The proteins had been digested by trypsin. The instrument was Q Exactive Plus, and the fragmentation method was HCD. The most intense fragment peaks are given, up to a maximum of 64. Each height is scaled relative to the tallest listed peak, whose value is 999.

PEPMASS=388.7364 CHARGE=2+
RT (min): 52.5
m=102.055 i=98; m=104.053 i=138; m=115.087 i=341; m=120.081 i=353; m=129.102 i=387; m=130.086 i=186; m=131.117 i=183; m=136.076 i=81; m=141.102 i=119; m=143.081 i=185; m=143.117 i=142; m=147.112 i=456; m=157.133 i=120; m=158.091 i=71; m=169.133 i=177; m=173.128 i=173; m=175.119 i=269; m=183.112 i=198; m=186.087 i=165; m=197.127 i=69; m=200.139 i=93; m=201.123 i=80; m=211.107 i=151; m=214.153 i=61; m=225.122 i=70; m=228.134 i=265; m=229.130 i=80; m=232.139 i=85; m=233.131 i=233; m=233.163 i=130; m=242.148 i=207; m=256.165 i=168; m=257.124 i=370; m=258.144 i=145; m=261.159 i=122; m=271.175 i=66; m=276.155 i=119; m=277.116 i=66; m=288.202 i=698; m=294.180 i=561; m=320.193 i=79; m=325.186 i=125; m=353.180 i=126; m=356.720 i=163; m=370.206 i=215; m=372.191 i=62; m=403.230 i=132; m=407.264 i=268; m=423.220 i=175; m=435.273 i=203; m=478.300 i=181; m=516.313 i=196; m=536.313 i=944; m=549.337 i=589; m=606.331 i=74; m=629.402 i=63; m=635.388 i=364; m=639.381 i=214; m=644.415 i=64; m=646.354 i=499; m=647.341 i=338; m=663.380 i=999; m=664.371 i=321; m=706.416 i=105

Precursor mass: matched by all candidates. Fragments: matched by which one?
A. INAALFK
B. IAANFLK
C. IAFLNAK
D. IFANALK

Option: A; peptide: INAALFK. Tally of matched b and y ions: 8 for A, 6 for B, 2 for C and 4 for D.

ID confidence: 99%
Annotated peaks: y(6) at 663.380 | y(5) at 549.337 | y(2) at 294.180 | y(6)-NH3 at 646.354 | y(1) at 147.112 | y(1)-H2O at 129.102 | internal-NAA at 257.124 | imm(F) at 120.081 | y(3) at 407.264 | b(2) at 228.134 | b(4) at 370.206 | y(1)-NH3 at 130.086 | y(4) at 478.300 | internal-AAL at 256.165 | b(2)-NH3 at 211.107 | internal-AALF at 403.230 | b(4)-NH3 at 353.180 | a(2) at 200.139 | a(3) at 271.175